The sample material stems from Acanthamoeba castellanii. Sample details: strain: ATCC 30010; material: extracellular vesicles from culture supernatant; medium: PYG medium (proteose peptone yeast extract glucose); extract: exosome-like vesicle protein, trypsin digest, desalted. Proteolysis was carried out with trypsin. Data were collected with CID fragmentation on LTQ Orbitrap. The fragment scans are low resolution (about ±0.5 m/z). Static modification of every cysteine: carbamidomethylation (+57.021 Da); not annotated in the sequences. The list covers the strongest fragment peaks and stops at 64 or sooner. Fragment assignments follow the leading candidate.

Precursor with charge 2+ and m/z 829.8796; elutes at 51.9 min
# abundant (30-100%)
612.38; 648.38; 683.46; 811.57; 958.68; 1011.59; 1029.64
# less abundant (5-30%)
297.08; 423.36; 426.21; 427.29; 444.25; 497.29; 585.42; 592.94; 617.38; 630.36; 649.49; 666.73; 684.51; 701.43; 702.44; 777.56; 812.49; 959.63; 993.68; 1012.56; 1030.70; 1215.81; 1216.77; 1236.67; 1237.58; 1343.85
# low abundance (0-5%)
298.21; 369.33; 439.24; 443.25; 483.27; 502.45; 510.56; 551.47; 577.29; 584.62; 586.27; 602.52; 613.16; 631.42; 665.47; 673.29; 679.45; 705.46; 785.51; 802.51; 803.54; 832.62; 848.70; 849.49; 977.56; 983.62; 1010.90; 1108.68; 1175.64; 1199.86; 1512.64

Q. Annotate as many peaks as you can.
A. 423.36 is y3, 551.47 is y5, 648.38 is y6, 811.57 is y7, 958.68 is y8, 1029.64 is y9, 1215.81 is y10, 1343.85 is y11, 444.25 is b4, 630.36 is b5, 701.43 is b6, 1011.59 is b8, 1108.68 is b9, 1236.67 is b11, 1512.64 is b13, 426.21 is b4-H2O, 612.38 is b5-H2O, 683.46 is b6-H2O, 993.68 is b8-H2O, 602.52 is a5, 983.62 is a8, 649.49 is y6 M+1, 812.49 is y7 M+1, 959.63 is y8 M+1, 1030.70 is y9 M+1, 1216.77 is y10 M+1, 1237.58 is b11 M+1

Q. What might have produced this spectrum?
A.
1. EGEQWAFYPGAFEK: 0.99

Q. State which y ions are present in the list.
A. y3, y5, y6, y7, y8, y9, y10 and y11.

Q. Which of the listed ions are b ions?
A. b4, b5, b6, b8, b9, b11 and b13.

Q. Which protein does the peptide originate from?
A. C8 sterol isomerase (ACA1_374200, L8GHW5), residues 97 to 110.

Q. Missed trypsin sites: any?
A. Zero.